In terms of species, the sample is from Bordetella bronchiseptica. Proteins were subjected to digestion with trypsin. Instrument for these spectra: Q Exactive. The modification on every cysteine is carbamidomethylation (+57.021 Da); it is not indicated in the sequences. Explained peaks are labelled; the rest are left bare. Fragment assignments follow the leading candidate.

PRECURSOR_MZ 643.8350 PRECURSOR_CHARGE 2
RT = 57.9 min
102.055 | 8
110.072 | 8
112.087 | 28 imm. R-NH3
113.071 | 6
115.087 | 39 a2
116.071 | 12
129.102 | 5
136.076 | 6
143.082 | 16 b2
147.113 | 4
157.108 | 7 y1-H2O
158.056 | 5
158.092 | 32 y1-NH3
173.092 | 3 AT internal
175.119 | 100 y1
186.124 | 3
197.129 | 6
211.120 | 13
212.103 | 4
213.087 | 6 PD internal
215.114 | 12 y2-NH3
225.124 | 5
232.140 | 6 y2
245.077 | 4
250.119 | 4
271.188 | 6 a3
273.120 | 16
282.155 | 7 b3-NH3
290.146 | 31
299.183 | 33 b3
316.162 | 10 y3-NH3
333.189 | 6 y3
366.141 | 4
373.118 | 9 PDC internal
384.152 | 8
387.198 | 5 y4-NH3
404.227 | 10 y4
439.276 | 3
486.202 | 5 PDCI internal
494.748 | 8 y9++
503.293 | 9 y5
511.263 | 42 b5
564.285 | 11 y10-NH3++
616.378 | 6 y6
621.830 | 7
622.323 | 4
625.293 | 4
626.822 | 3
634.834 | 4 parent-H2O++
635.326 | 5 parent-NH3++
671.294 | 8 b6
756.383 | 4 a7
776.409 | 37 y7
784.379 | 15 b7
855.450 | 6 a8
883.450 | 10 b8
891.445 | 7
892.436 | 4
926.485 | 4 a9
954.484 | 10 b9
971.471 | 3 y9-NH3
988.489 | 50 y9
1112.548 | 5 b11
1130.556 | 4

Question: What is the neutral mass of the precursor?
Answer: 1285.655 Da, from (m/z − 1.00728) × 2.

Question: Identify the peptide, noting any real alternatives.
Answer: AARPDCIVATGR
Match probability: 0.99

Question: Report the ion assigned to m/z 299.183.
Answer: Identity of m/z 299.183: b3 - the first 3 residues (AAR), charge 1+.

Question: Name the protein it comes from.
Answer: NADP-dependent malic enzyme (maeB, A0A0H3LYV8), residues 308 to 319.

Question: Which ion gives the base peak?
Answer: The peak at m/z 175.119 is assigned to y1, which represents the last residue (R), charge 1+.